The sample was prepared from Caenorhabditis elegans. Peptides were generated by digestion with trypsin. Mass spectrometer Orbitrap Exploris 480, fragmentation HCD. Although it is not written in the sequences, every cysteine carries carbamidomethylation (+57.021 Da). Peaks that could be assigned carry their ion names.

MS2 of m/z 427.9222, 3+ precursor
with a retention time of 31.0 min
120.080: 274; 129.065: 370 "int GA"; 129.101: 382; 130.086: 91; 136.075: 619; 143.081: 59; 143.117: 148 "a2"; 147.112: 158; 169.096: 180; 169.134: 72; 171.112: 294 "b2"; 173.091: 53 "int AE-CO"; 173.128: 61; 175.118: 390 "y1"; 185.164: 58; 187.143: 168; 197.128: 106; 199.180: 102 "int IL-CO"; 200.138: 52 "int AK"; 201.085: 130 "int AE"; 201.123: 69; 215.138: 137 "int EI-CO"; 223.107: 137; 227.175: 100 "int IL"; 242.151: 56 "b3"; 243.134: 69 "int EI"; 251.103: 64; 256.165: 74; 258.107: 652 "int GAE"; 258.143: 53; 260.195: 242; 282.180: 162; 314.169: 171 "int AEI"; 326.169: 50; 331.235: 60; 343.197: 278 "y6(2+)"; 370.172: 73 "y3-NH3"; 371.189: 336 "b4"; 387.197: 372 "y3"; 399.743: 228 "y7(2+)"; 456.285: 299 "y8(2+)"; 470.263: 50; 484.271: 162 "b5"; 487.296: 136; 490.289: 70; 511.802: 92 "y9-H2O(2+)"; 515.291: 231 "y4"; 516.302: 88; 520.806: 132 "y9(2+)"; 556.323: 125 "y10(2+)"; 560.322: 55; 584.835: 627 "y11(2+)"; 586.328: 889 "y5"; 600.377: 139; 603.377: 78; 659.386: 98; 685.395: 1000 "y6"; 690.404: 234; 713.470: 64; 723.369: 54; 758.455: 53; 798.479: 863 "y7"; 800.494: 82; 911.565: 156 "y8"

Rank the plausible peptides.
#1 IGAEILVAKPDR (confidence 99%)

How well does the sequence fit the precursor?
The calculated m/z is 427.9224, so the error is -0.4 ppm.

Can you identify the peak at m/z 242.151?
m/z 242.151 = b3; the first 3 residues (IGA), charge 1+.